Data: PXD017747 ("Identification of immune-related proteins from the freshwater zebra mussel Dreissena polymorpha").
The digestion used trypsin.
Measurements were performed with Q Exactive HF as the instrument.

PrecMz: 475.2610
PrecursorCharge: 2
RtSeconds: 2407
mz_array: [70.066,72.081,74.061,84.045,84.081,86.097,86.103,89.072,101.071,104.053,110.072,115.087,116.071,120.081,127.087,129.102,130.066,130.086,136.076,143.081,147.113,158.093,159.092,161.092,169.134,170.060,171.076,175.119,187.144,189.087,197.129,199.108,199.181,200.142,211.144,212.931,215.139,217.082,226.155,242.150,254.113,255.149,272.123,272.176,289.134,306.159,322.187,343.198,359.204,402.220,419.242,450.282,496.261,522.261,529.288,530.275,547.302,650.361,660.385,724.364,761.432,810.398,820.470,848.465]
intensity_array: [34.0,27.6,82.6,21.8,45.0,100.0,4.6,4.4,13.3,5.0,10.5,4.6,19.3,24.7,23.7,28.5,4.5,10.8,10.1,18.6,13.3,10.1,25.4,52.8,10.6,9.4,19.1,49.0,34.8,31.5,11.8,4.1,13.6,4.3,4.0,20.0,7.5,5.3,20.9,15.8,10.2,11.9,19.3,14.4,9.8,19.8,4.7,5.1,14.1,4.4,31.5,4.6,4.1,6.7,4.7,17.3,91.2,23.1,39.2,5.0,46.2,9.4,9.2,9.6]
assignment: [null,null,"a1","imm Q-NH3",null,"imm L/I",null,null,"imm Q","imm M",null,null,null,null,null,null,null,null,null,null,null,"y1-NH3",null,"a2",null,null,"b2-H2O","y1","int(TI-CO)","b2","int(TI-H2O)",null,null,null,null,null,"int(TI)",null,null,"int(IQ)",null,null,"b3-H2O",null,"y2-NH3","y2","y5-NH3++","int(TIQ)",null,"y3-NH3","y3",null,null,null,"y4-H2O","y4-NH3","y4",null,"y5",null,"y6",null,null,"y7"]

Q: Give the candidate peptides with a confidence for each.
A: TSTIQIMR - 99%

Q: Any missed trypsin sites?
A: No, none.

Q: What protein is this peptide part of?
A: 60S ribosomal protein L18a (DPMN_117837, A0A9D4GGG1), residues 121 to 128.

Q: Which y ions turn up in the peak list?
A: y1, y2, y3, y4, y5, y6 and y7.

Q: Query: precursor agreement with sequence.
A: Calculated m/z 475.2604 implies an error of +1.3 ppm.